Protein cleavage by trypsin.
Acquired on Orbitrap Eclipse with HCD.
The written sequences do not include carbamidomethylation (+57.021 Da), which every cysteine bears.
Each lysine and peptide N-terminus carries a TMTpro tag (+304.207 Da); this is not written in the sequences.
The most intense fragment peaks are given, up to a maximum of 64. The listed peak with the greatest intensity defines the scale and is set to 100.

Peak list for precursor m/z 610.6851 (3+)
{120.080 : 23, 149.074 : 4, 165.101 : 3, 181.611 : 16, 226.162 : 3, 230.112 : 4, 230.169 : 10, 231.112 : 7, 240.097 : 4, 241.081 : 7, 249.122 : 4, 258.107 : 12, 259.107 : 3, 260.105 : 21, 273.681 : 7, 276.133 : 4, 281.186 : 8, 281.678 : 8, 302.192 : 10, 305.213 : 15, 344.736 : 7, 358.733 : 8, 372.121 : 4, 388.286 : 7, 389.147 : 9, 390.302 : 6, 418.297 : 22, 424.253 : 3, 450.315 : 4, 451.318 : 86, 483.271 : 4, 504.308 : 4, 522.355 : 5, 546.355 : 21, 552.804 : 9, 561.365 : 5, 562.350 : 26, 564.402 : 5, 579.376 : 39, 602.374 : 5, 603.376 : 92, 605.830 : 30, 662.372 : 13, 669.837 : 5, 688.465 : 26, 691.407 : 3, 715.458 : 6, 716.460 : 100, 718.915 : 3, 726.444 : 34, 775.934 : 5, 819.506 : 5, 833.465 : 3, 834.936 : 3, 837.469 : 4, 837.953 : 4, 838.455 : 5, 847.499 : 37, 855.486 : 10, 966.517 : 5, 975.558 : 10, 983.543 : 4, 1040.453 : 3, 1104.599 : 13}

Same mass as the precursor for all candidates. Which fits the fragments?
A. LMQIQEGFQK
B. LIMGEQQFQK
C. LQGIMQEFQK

Candidate C, LQGIMQEFQK. Matched b and y ions by option: 6 for A, 6 for B and 13 for C.

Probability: 99%
Annotated peaks: 451.32: y1 | 226.16: y1++ | 579.38: y2 | 726.44: y3 | 855.49: y4 | 983.54: y5 | 418.30: b1 | 546.36: b2 | 603.38: b3 | 716.46: b4 | 847.50: b5 | 975.56: b6 | 1104.60: b7 | 561.37: y2-H2O | 562.35: y2-NH3 | 281.68: y2-NH3++ | 837.47: y4-H2O | 838.46: y4-NH3 | 966.52: y5-NH3 | 483.27: y5-H2O++ | 605.83: y7-NH3++ | 390.30: a1 | 688.47: a4 | 819.51: a5 | 230.11: int(QE-CO) | 240.10: int(QE-H2O) | 258.11: int(QE) | 260.11: int(MQ) | 276.13: int(FQ) | 389.15: int(MQE) | 120.08: Imm-F | 305.21: cleaved tag